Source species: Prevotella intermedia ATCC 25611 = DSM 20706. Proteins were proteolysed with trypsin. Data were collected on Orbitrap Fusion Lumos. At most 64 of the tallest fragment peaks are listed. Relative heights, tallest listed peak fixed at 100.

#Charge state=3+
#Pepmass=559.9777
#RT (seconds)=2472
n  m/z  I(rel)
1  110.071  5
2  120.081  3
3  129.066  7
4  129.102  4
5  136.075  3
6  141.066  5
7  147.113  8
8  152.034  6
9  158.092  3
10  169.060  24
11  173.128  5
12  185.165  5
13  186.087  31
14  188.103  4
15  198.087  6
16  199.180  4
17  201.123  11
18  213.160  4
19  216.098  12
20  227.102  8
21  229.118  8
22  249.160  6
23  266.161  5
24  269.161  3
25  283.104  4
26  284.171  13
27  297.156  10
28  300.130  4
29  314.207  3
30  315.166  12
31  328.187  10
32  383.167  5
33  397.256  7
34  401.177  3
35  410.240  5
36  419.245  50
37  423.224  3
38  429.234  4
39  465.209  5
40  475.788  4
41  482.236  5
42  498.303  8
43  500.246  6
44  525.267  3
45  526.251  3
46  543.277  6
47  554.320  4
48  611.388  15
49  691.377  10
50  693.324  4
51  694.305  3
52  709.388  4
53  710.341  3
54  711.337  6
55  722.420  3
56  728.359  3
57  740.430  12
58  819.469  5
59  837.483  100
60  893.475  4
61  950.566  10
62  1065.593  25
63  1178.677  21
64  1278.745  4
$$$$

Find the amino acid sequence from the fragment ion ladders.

In neutral form, the 3+ precursor at m/z 559.9777 has a mass of 1676.911 Da.

y ions, from the C-terminus, starting at water plus a proton (19.018):
y1 147.113: +128.095 = K
y2 284.171: +137.058 = H
y3 397.256: +113.085 = L/I
y4 498.303: +101.047 = T
y5 611.388: +113.085 = L/I
y6 740.430: +129.042 = E
y7 837.483: +97.053 = P
y8 950.566: +113.083 = L/I
y9 1065.593: +115.027 = D
y10 1178.677: +113.084 = L/I
Beyond the last y ion, up to the whole peptide (MH+): 499.24 = a gap (residues unknown)

b ions in order from the N-terminus, measured from a proton (1.007):
b2 186.087: +185.080 = maybe A + N, or G + Q; order not shown
b3 300.130: +114.043 = N
b4 401.177: +101.047 = T
b5 500.246: +99.069 = V
b7 728.359: +228.113 = maybe D + L/I, or E + V, or M + P; order not shown

Together the steps give (185.080 Da)NTVLDLPELTLHK, with each open stretch written as its mass. Leu and Ile weigh the same, so both are written L.

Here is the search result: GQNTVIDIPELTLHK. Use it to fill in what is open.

185.080 = GQ (calculated 185.080)
Total: 1676.910 Da calculated, 1676.911 Da from the precursor.

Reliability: 0.99
Peak assignments: 110.07 immonium H, 129.10 y1-H2O, 147.11 y1, 158.09 a2, 169.06 b2-NH3, 173.13 internal TV-CO, 185.17 internal VI-CO, 186.09 b2, 188.10 internal NT-CO, 198.09 internal NT-H2O, 201.12 internal TV, 213.16 internal VI, 216.10 internal NT, 227.10 internal PE, 229.12 internal ID, 266.16 y2-H2O, 283.10 b3-NH3, 284.17 y2, 297.16 internal NTV-H2O, 300.13 b3, 314.21 internal TVI, 315.17 internal NTV, 328.19 internal VID, 383.17 b4-H2O, 397.26 y3, 401.18 b4, 410.24 y7-H2O++, 419.25 y7++, 429.23 internal TVID, 475.79 y8++, 482.24 b5-H2O, 498.30 y4, 500.25 b5, 554.32 internal PELTL, 611.39 y5, 691.38 internal PELTLH, 710.34 b7-H2O, 711.34 b7-NH3, 722.42 y6-H2O, 728.36 b7, 740.43 y6, 819.47 y7-H2O, 837.48 y7, 950.57 y8, 1065.59 y9, 1178.68 y10